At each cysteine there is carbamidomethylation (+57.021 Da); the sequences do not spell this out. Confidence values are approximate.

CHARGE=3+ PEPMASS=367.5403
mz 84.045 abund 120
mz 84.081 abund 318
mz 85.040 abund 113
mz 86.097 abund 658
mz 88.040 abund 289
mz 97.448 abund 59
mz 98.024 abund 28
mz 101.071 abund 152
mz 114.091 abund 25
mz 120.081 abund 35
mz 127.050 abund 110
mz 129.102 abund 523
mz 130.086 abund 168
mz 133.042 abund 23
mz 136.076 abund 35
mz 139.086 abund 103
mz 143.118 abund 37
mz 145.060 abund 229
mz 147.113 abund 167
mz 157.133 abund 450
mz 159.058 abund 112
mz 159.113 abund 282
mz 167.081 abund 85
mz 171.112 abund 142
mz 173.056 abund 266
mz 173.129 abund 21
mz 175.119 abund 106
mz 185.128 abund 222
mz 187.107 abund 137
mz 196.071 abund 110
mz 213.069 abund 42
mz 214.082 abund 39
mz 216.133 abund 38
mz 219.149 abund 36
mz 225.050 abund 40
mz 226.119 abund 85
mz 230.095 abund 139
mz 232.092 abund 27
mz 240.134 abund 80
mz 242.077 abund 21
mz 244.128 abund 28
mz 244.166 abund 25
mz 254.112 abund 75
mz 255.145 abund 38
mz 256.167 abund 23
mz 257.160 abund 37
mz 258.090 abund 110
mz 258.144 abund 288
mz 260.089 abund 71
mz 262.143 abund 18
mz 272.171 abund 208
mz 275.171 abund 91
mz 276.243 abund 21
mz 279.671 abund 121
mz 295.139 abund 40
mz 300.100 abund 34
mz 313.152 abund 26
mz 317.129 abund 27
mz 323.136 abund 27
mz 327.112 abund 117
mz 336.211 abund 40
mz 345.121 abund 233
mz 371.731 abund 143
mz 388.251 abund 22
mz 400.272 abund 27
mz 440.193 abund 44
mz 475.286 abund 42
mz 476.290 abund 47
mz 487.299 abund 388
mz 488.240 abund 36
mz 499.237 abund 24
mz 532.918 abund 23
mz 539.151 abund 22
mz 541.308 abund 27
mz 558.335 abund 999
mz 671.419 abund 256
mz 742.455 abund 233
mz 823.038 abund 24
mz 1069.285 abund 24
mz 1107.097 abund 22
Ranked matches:
1. DGSVAIASKPR, 0.99
Mass error: +0.5 ppm
Intensity explained: 64%
Bond coverage: 9 of 10
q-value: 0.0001
Organism: Mus musculus
Residues whose order the peaks leave open: D1-G2
Marked peaks: immonium K-NH3 84.081; immonium L/I 86.097; a1 88.040; internal-VA-CO 143.118; a2 145.060; internal-AI-CO 157.133; internal-SV-CO 159.113; internal-VA 171.112; b2 173.056; y1 175.119; internal-AI 185.128; internal-SV 187.107; internal-SK 216.133; internal-GSV-H2O 226.119; a3 232.092; internal-SVA-H2O 240.134; b3-H2O 242.077; internal-GSV 244.128; y2-NH3 255.145; internal-AIA 256.167; internal-SVA 258.144; b3 260.089; y2 272.171; y5^2 279.671; y6^2 336.211; y7^2 371.731; y3 400.272; y4 487.299; y5-NH3 541.308; y5 558.335; y6 671.419; y7 742.455

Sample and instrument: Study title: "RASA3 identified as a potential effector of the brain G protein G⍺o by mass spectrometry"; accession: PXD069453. Sample origin: Mus musculus. Recorded for this sample: material: whole brain lysate immunoprecipitate; treatment: anti-Gαo IP, GDP; dose: 100 µM nucleotide; extract: gel plug in-gel tryptic digest. Proteins were digested with trypsin. MS2 spectra: HCD, acquired on Q Exactive Plus.